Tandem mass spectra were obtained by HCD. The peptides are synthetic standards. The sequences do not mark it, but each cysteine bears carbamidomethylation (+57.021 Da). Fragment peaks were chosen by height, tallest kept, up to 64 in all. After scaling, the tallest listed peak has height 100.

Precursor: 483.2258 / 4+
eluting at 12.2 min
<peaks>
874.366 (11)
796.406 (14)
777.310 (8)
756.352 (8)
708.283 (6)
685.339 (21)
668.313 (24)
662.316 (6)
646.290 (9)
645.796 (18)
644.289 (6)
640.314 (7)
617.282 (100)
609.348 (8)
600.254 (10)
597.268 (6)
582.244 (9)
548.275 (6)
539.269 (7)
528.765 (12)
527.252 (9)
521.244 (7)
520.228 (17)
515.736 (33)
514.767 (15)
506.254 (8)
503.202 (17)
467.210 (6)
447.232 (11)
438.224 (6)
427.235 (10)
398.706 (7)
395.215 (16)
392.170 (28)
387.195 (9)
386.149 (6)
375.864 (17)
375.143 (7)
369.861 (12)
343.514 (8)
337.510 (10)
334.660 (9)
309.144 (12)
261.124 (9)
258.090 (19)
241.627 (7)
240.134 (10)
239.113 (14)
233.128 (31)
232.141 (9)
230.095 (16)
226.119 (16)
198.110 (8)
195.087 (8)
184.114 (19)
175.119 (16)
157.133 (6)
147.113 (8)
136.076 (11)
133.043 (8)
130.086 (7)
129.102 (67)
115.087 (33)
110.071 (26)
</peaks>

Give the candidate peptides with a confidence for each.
{"RTHSGEKPYPCPQCGR": "99%"}

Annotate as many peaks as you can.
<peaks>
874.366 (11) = y7
796.406 (14) = b7
777.310 (8) = y6
756.352 (8) = unassigned
708.283 (6) = unassigned
685.339 (21) = unassigned
668.313 (24) = b6
662.316 (6) = unassigned
646.290 (9) = unassigned
645.796 (18) = unassigned
644.289 (6) = unassigned
640.314 (7) = a6
617.282 (100) = y5
609.348 (8) = unassigned
600.254 (10) = y5-NH3
597.268 (6) = unassigned
582.244 (9) = unassigned
548.275 (6) = unassigned
539.269 (7) = b5
528.765 (12) = b9²⁺
527.252 (9) = unassigned
521.244 (7) = unassigned
520.228 (17) = y4
515.736 (33) = unassigned
514.767 (15) = unassigned
506.254 (8) = unassigned
503.202 (17) = y4-NH3
467.210 (6) = unassigned
447.232 (11) = b8²⁺
438.224 (6) = b8-H2O²⁺
427.235 (10) = unassigned
398.706 (7) = b7²⁺
395.215 (16) = b3
392.170 (28) = y3
387.195 (9) = unassigned
386.149 (6) = internal-CPQ
375.864 (17) = unassigned
375.143 (7) = y3-NH3
369.861 (12) = unassigned
343.514 (8) = unassigned
337.510 (10) = unassigned
334.660 (9) = b6²⁺
309.144 (12) = y5²⁺
261.124 (9) = internal-PY
258.090 (19) = internal-PC
241.627 (7) = b4²⁺
240.134 (10) = unassigned
239.113 (14) = internal-TH
233.128 (31) = internal-PY-CO
232.141 (9) = y2
230.095 (16) = internal-PC-CO
226.119 (16) = internal-PQ
198.110 (8) = b3²⁺
195.087 (8) = unassigned
184.114 (19) = unassigned
175.119 (16) = y1
157.133 (6) = unassigned
147.113 (8) = unassigned
136.076 (11) = imm. Y
133.043 (8) = imm. C(cam)
130.086 (7) = unassigned
129.102 (67) = unassigned
115.087 (33) = unassigned
110.071 (26) = imm. H
</peaks>

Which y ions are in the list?
y1, y2, y3, y4, y5, y6 and y7.